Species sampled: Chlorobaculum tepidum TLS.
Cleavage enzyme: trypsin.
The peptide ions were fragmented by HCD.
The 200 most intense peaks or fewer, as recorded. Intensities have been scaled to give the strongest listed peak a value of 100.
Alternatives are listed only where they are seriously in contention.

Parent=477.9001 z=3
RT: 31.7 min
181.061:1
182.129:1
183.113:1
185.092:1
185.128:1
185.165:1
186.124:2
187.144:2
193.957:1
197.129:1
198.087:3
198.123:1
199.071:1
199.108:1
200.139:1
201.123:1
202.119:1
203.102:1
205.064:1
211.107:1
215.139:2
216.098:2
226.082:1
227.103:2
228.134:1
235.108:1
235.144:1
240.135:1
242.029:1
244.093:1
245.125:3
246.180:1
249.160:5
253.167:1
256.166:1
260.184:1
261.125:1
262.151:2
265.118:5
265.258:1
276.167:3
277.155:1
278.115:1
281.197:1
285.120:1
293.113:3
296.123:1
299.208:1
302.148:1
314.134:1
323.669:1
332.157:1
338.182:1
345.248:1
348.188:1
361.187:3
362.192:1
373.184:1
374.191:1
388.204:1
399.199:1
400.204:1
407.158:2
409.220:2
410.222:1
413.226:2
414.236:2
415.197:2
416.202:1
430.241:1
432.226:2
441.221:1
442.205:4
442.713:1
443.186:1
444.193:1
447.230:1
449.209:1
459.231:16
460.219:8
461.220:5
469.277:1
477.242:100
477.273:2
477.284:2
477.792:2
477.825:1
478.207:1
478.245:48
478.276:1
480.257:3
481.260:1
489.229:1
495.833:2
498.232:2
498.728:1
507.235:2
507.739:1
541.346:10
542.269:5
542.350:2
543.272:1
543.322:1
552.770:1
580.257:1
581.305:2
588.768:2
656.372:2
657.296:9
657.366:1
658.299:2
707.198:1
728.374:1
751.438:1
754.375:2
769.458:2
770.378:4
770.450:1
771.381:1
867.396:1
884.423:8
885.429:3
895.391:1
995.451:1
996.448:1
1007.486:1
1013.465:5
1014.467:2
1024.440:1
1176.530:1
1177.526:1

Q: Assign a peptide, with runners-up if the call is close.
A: AALYENLDEHTR
Confidence: secure, 99%

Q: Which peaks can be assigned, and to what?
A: y2 (276.167), y3 (413.226), y4 (542.269), y5 (657.296), y6 (770.378), y7 (884.423), y7²⁺ (442.713), y8 (1013.465), y8²⁺ (507.235), y9 (1176.530), y9²⁺ (588.768), b3 (256.166), y7-NH3 (867.396), y8-H2O (995.451), y8-NH3 (996.448), y8-H2O²⁺ (498.232), y9-NH3²⁺ (580.257), internal YEN (407.158), y8²⁺ 13C (507.739), y4 13C (543.272), y5 13C (658.299), y6 13C (771.381), y7 13C (885.429), y8 13C (1014.467), y9 13C (1177.526)
Likely co-fragmented peptide: GKLDPVIGR, charge 2, m/z 477.79; its peaks: b2 (186.124), b3 (299.208), b4 (414.236), y5 (541.346), y6 (656.372), y7 (769.458)